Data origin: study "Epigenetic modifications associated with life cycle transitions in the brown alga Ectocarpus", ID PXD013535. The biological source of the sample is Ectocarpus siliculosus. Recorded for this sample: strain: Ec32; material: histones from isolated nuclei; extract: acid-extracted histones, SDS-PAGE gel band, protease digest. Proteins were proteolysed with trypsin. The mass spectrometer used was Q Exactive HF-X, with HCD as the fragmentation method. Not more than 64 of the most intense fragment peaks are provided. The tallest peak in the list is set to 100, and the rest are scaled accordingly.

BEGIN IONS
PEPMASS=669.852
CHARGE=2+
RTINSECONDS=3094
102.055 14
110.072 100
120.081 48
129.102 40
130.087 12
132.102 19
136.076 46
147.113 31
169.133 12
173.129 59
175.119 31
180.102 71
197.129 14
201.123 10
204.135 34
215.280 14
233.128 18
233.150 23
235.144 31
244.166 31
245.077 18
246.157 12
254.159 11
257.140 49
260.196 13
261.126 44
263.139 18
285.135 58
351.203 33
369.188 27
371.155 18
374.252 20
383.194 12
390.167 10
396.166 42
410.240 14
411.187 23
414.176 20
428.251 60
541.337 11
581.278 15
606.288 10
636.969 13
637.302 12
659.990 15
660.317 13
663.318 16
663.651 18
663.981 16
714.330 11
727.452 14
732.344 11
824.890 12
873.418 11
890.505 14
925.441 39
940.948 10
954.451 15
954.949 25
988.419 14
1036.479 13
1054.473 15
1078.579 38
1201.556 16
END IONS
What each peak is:
129.102	y1-H2O
130.087	y1-NH3
136.076	imm(Y)
147.113	y1
197.129	b2-CH4SO
244.166	y2
261.126	b2
410.240	y4-H2O
428.251	y4
541.337	y5
890.505	y8
1078.579	y10
Hits:
1. IM(ox)STYSVIPSPK: 0.99
Theoretical neutral mass: 1337.6901 Da
Matched intensity: 23%
Cleavages seen: 6 of 11
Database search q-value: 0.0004
Protein match: Tubulin beta chain (TUB, D8LIS2)
Protein positions: 164-175
Taxon: Ectocarpus siliculosus
Order not shown by the fragments: I1-M2, S3-T4, Y5-V7, P9-S10
Likely co-fragmented peptide: HFEPTNFDFGK, charge 2, m/z 669.81; its peaks: y2 204.135, b2 285.135, y3 351.203, b3 414.176, y8 925.441, b8 988.419, y10 1201.556